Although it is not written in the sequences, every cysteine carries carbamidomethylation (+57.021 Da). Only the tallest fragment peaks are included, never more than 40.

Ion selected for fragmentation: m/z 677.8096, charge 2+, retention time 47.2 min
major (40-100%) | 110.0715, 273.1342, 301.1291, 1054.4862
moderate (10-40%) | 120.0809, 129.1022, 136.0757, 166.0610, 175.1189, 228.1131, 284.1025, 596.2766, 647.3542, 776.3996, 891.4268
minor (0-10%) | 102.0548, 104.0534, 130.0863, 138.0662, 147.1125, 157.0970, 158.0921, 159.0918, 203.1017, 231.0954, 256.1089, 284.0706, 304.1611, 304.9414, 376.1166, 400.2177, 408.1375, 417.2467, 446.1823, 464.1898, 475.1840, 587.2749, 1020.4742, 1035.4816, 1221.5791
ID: YHYDEMVLER [99%]
Modifications: none
Molecular formula: C60H87N15O19S
Calculated monoisotopic mass: 1353.6023 Da
Backbone bonds with an ion: 8 of 9
Fragment ions:
- imm E, 102.0548
- imm M, 104.0534
- imm H, 110.0715
- imm Y, 136.0757
- y1-NH3, 158.0921
- y1, 175.1189
- a2, 273.1342
- b2, 301.1291
- y2, 304.1611
- internal DEM, 376.1166
- y3-NH3, 400.2177
- internal YDE, 408.1375
- y3, 417.2467
- b3-H2O, 446.1823
- b3, 464.1898
- internal DEMV, 475.1840
- y9-H2O^2, 587.2749
- y9^2, 596.2766
- y5, 647.3542
- y6, 776.3996
- y7, 891.4268
- y8, 1054.4862

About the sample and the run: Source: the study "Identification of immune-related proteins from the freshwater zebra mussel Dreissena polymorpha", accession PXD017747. In terms of species, the sample is from Dreissena polymorpha. Protease for the digest: trypsin. Acquisition was done on Q Exactive HF.